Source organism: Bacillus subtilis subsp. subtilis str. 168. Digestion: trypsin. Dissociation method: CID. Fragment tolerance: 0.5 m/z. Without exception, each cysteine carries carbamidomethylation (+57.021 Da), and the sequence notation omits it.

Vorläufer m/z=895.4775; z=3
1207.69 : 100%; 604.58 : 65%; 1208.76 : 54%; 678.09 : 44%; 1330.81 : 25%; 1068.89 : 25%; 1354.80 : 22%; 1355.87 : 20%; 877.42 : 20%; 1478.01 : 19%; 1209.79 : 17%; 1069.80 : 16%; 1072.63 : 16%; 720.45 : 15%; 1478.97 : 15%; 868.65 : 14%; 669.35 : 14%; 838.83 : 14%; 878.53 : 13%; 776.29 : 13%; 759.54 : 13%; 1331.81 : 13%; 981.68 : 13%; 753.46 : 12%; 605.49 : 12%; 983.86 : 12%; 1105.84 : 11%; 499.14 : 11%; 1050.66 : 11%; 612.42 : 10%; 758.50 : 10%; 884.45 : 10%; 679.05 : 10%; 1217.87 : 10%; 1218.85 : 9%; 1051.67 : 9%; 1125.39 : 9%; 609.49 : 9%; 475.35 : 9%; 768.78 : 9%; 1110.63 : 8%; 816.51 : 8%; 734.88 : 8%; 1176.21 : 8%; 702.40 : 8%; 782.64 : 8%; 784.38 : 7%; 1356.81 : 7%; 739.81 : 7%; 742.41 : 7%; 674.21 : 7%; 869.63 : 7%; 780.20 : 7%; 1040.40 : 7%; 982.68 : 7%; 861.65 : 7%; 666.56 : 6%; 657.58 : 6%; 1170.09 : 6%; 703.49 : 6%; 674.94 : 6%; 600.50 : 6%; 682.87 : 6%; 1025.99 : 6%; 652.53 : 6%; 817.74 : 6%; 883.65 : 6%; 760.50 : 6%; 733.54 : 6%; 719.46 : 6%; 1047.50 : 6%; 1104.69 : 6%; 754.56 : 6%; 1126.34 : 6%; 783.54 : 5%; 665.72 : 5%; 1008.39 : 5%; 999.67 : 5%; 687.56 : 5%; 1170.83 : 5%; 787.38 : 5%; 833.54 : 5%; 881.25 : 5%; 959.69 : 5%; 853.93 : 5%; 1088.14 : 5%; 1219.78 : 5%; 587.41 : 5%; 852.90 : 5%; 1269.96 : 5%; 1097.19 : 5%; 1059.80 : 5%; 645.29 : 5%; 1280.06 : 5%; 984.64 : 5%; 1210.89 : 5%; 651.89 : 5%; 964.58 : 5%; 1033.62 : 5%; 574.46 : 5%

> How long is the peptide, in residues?
A total of 23 residues.

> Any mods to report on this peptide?
None to report.

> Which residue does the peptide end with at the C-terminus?
Lysine, i.e. K.

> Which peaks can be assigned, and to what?
  475.35 y4
  753.46 y6 +YD
  868.65 y7 +D
  981.68 y8 +I
  1110.63 y9 +E
  1207.69 y10 +P
  604.58 y10 2+
  1354.80 y11 +F
  678.09 y11 2+
  983.86 y16 2+
  1040.40 y17 2+ +I
  1068.89 y18 2+ +G
  1125.39 y19 2+ +L
  838.83 y21 3+ +YT
  719.46 b7
  1104.69 b10 +KEQ
  1217.87 b11 +L
  609.49 b11 2+
  1330.81 b12 +I
  1478.01 b13 +F
  1105.84 b19 2+
  1269.96 b22 2+ +KVT
  702.40 b7-NH3
  754.56 y6 13C
  869.63 y7 13C
  982.68 y8 13C
  1208.76 y10 13C
  1218.85 b11 13C
  1331.81 b12 13C
  1355.87 y11 13C
  1478.97 b13 13C

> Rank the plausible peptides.
1) GNYTLGIKEQLIFPEIDYDKVTK, high, 99%

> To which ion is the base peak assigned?
The signal at m/z 1207.69 is annotated y10: the last 10 residues (PEIDYDKVTK), charge 1+.

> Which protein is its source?
Large ribosomal subunit protein uL5 (rplE, P12877), residues 126 to 148.

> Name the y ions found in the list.
y4, y6, y7, y8, y9, y10, y11, y16, y17, y18, y19 and y21.

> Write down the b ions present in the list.
b7, b10, b11, b12, b13, b19 and b22.